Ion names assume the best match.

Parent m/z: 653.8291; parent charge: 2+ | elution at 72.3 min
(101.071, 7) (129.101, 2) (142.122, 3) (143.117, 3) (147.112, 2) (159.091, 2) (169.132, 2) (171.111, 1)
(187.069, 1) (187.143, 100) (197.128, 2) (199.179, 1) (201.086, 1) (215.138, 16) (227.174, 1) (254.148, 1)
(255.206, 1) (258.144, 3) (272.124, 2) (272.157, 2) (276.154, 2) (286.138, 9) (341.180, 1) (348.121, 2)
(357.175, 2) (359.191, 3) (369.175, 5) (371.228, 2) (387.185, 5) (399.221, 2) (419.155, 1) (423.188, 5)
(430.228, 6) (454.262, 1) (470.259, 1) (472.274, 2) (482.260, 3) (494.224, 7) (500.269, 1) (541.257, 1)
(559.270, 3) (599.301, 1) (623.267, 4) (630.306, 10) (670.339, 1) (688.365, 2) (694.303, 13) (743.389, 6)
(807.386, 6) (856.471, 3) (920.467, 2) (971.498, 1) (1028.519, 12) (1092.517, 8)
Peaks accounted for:
* 147.112 = y1 +K
* 276.154 = y2 +E
* 423.188 = y3 +M[Oxidation]
* 494.224 = y4 +A
* 623.267 = y5 +E
* 694.303 = y6 +A
* 807.386 = y7 +I
* 920.467 = y8 +L
* 1092.517 = y10 +GD
* 215.138 = b2 +TI
* 272.157 = b3 +G
* 387.185 = b4 +D
* 500.269 = b5 +L
* 129.101 = y1-H2O
* 258.144 = y2-H2O
* 430.228 = y4-CH4SO
* 559.270 = y5-CH4SO
* 630.306 = y6-CH4SO
* 743.389 = y7-CH4SO
* 856.471 = y8-CH4SO
* 971.498 = y9-CH4SO
* 1028.519 = y10-CH4SO
* 197.128 = b2-H2O
* 254.148 = b3-H2O
* 369.175 = b4-H2O
* 482.260 = b5-H2O
* 187.143 = a2
* 359.191 = a4
* 472.274 = a5
* 143.117 = int(IG-CO)
* 171.111 = int(IG)
* 199.179 = int(LI-CO)
* 201.086 = int(AE)
* 227.174 = int(LI)
* 272.124 = int(AEA)
* 286.138 = int(IGD)
* 348.121 = int(EAM[Oxidation])
* 399.221 = int(IGDL)
* 419.155 = int(AEAM[Oxidation])
Top candidate: TIGDLIAEAM[Oxidation]EK (confidence 99%)
Modifications: oxidation on M10
Formula: C55H95N13O21S
Matched intensity: 90%
Backbone bonds with an ion: 10 of 11
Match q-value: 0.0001
Taxon: Nitrospira moscoviensis
Measured neutral mass: 1305.644 Da
Order taken from the database: T1-I2

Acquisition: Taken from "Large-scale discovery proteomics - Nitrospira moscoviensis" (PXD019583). The origin of the sample is Nitrospira moscoviensis. Sample details: run type: fraction series; strain: M-1; genome: NZ_CP011801.1; material: cells; medium: NOB mineral salts medium with nitrite; setting: membrane bioreactor, steady state; extract: soluble protein fraction, high pH reversed-phase fractionated; fraction: high pH fraction 4. The proteins had been digested by trypsin. The mass spectrometer used for acquisition was Q Exactive.